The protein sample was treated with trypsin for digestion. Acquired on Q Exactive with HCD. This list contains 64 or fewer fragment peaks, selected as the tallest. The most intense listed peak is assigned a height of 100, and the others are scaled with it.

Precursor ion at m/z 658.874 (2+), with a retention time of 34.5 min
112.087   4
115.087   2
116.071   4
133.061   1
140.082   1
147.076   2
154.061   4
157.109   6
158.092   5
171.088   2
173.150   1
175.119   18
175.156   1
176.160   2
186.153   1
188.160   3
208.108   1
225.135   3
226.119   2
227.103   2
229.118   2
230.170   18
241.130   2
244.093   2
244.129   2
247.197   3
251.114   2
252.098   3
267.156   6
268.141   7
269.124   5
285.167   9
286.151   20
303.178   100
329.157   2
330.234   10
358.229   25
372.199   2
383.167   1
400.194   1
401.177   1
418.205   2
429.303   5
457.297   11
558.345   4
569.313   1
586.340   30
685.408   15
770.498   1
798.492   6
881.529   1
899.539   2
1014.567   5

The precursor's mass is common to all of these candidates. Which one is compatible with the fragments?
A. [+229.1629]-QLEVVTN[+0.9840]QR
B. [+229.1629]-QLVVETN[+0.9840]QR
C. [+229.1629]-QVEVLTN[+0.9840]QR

C. b and y ions that find a matching peak: 7 for A, 7 for B and 10 for C.

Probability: 0.99
Peak assignments: y2 303.178; b3 586.340; b1 358.229; y2-NH3 286.151; whole tag 230.170; y1 175.119; b4 685.408; b2 457.297; a1 330.234; y2-H2O 285.167; b5 798.492; y1-H2O 157.109; b7 1014.567; y1-NH3 158.092; a2 429.303; immonium R-NH3 112.087; a3 558.345; y3 418.205; int. VE 229.118; b6 899.539; int. N[+0.9840]Q 244.093; y3-NH3 401.177; a5 770.498; y3-H2O 400.194; b3-NH3 569.313; b6-H2O 881.529